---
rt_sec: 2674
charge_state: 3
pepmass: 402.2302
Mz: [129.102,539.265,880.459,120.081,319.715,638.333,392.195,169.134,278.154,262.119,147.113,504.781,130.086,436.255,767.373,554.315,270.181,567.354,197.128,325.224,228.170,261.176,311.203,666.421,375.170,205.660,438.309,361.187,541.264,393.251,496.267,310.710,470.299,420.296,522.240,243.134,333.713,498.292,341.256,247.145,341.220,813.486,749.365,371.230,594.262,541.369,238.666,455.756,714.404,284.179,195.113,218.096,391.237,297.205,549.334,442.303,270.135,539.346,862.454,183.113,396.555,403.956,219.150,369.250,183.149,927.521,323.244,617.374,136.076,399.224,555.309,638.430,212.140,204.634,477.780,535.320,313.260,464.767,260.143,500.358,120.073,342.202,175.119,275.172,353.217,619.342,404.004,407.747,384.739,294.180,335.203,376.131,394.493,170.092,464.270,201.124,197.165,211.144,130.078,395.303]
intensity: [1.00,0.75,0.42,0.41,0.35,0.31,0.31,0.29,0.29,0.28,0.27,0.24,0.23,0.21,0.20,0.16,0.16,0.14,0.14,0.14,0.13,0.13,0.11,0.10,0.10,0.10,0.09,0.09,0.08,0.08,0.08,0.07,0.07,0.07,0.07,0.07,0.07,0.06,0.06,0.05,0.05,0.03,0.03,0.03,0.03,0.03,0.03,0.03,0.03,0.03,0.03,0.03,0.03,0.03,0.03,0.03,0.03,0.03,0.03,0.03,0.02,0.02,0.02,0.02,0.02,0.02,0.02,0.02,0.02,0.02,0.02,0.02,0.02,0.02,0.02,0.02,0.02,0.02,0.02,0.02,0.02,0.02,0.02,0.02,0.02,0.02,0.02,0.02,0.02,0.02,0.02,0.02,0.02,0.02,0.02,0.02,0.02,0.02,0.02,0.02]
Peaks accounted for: 147.11: y1 +K | 278.15: y2 +M | 392.20: y3 +N | 539.27: y4 +F | 270.14: y4(2+) | 638.33: y5 +V | 767.37: y6 +E | 880.46: y7 +L | 504.78: y8(2+) +K | 554.32: y9(2+) +V | 197.13: b2 +PV | 325.22: b3 +K | 438.31: b4 +L | 567.35: b5 +E | 284.18: b5(2+) | 666.42: b6 +V | 333.71: b6(2+) | 813.49: b7 +F | 464.27: b8(2+) +N | 129.10: y1-H2O | 130.09: y1-NH3 | 260.14: y2-H2O | 375.17: y3-NH3 | 522.24: y4-NH3 | 749.37: y6-H2O | 862.45: y7-H2O | 496.27: y8-NH3(2+) | 420.30: b4-H2O | 211.14: b4-NH3(2+) | 549.33: b5-H2O | 275.17: b5-H2O(2+) | 455.76: b8-NH3(2+) | 169.13: a2 | 396.56: prec-NH3(3+) | 219.15: int VF-CO | 228.17: int VK | 243.13: int LE | 247.15: int VF | 262.12: int FN | 341.26: int VKL | 342.20: int LEV | 353.22: int KLE-H2O | 361.19: int VFN | 371.23: int KLE | 470.30: int VKLE | 120.08: imm. F
Possible identities:
#1 PVKLEVFNMK (prob. 99%)
Explained intensity: 75% | Cleavages seen: 9 of 9 | Protein's organism: Homo sapiens | Neutral mass: 1203.669 Da | Order not fixed by the main ion series: none

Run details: Sample source (organism): Homo sapiens. The proteins underwent trypsin digestion. Fragmentation | HCD.